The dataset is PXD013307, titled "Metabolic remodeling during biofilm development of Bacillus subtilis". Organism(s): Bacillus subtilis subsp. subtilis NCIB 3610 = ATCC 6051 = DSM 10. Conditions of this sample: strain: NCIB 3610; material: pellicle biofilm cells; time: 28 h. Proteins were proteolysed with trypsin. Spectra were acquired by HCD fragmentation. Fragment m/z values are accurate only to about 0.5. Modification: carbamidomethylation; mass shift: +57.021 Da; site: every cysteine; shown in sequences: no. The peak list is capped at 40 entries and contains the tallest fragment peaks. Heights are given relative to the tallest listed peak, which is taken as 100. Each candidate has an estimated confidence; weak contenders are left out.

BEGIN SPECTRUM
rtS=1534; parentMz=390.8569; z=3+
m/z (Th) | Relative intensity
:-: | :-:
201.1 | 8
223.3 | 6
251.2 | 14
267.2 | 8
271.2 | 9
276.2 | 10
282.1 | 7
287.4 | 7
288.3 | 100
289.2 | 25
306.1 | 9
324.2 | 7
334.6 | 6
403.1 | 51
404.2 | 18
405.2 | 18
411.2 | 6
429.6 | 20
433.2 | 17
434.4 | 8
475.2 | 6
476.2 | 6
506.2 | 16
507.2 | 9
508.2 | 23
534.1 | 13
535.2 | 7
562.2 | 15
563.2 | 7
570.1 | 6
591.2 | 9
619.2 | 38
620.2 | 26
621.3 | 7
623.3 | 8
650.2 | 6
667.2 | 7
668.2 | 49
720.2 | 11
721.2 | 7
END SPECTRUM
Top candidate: EALHEGMDLR - confident
Modifications: none
Formula: C48H79N15O17S
Explained intensity: 51%
Bonds covered: 7 of 9
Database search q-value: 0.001
From protein: Aldose 1-epimerase (galM, P39840)
Location: 216-225
Protein's organism: Bacillus subtilis
Peaks accounted for: 201.1 b2+; 288.3 y2+; 324.2 y8+++; 403.1 y3+; 404.2 y3+ M+1; 429.6 y7++; 433.2 b4-H2O+ or b8-H2O++; 534.1 y4+; 562.2 b5-H2O+; 563.2 b5-H2O+ M+1; 591.2 y5+; 619.2 b6-H2O+; 720.2 y6+; 721.2 y6+ M+1